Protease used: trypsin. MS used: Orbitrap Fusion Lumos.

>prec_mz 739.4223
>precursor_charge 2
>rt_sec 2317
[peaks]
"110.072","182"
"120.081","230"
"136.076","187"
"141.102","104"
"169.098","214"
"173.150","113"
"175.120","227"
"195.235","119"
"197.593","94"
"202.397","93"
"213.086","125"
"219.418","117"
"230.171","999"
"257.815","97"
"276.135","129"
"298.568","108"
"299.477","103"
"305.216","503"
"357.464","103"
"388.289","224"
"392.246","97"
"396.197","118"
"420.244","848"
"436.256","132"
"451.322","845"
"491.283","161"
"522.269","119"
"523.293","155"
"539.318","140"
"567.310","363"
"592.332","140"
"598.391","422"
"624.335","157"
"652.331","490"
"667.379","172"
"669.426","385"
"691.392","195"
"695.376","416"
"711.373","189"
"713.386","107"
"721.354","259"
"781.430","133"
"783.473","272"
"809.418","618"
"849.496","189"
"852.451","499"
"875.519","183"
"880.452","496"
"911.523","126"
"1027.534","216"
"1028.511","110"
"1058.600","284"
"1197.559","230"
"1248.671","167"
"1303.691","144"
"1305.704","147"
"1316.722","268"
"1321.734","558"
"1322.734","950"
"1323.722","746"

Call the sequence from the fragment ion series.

The precursor has m/z 739.4223 and charge 2+, which gives a neutral mass of 1476.830 Da.

The y series goes from the C-terminus, and its starting value is water plus a proton (19.018):
y1 451.322: +432.304 = K(+304.21)
y2 598.391: +147.069 = F
y3 669.426: +71.035 = A
y4 783.473: +114.047 = N
y5 911.523: +128.050 = Q
y6 1058.600: +147.077 = F
What is left from the last y ion to MH+: 419.24 = D with the terminal +304.21

Beginning at a proton (1.007), read the b ions from the N-terminus:
b1 420.244: +419.237 = D with the terminal +304.21
b2 567.310: +147.066 = F
b3 695.376: +128.066 = Q
b4 809.418: +114.042 = N
b5 880.452: +71.034 = A
b6 1027.534: +147.082 = F
From: last b ion; to: whole peptide (MH+ - H2O); difference: 432.29 = K(+304.21)

Match = [TMTpro]-DFQNAFK[TMTpro], mass (calc.) = 1476.822 Da.

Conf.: very high
Labelled peaks: y1 451.322 | y2 598.391 | y3 669.426 | y4 783.473 | y5 911.523 | y6 1058.600 | b1 420.244 | b2 567.310 | b3 695.376 | b4 809.418 | b5 880.452 | b6 1027.534 | a1 392.246 | a2 539.318 | a3 667.379 | imm(F) 120.081 | whole tag 305.216